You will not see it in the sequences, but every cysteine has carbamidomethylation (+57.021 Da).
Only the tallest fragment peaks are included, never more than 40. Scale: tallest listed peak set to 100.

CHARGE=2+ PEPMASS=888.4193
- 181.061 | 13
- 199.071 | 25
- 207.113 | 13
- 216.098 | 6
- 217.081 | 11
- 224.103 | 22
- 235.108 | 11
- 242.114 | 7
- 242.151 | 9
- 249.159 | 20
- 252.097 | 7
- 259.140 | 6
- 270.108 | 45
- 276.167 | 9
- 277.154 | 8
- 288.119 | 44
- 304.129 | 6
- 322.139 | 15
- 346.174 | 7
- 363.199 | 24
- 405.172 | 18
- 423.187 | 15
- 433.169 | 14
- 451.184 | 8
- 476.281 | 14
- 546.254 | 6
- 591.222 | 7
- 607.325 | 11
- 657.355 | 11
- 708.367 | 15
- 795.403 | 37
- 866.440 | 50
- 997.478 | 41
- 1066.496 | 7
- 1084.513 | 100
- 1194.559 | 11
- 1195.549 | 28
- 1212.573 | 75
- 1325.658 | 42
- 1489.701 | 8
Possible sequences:
- ESAYLQSMASTMLSTR - near certain, 99%
Modifications: none | Molecular formula: C73H122N20O27S2 | Share of listed intensity explained: 89% | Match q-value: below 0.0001 | Protein match: Uncharacterized protein (LMXM_33_1420, E9B4W7) | Species: Leishmania mexicana | Residues the ladder does not order: E1-S2, T15-R16
Fragment annotation: y2+ = 276.167 | y3+ = 363.199 | y4+ = 476.281 | y5+ = 607.325 | y6+ = 708.367 | y7+ = 795.403 | y8+ = 866.440 | y9+ = 997.478 | y10+ = 1084.513 | y11+ = 1212.573 | y12+ = 1325.658 | b2+ = 217.081 | b3+ = 288.119 | b4+ = 451.184 | y2-NH3+ = 259.140 | y3-NH3+ = 346.174 | y10-H2O+ = 1066.496 | y11-H2O+ = 1194.559 | y11-NH3+ = 1195.549 | b2-H2O+ = 199.071 | b3-H2O+ = 270.108 | b4-H2O+ = 433.169 | b5-H2O+ = 546.254 | a4+ = 423.187 | int AY-CO = 207.113 | int QS = 216.098 | int AY = 235.108 | int LQ = 242.151 | int YL-CO = 249.159 | int YL = 277.154 | int SAY-H2O = 304.129 | int SAY = 322.139

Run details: Sample origin: Leishmania mexicana MHOM/GT/2001/U1103. Sample conditions: strain: MHOM/GT/2001/U1103 Cas9 T7; material: flagellar skeletons (axonemes) of promastigotes; genotype: parental (Cas9 T7); extract: detergent- and salt-insoluble flagellar skeleton fraction. Enzyme used for proteolysis: trypsin. Measured on Q Exactive (HCD).